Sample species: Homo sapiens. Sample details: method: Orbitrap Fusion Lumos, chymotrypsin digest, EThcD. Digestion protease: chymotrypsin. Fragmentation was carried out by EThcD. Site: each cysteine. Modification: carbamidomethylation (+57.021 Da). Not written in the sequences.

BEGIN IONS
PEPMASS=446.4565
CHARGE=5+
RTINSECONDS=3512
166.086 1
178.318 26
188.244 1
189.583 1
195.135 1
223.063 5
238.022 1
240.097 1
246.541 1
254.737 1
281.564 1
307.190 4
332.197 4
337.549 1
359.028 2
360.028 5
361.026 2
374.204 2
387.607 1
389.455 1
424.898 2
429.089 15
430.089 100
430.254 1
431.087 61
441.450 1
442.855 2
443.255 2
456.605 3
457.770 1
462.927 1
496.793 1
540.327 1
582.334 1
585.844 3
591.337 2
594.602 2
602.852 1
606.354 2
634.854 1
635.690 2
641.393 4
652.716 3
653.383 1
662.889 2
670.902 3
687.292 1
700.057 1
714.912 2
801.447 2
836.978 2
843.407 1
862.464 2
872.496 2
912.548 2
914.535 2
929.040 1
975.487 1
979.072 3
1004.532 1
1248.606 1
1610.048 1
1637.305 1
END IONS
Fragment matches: 240.097 b2-H2O; 374.204 c3; 442.855 prec-H2O^5; 456.605 c12+++; 457.770 c8++; 496.793 b9-H2O++; 591.337 z5; 606.354 c11++; 714.912 z12++; 801.447 c7; 862.464 z7; 914.535 c8
Proposed sequence: EQVIAKDLLPSRDRQHLPL - 85%
Precursor mass error: +1.1 ppm
Intensity explained: 7%
Source protein: Fibrinogen alpha chain (FGA, P02671)
Protein positions: 205-223
Precursor neutral mass: 2227.246 Da
Residues whose order the peaks leave open: E1-V3, I4-D7, L9-S11, D13-R14, Q15-L19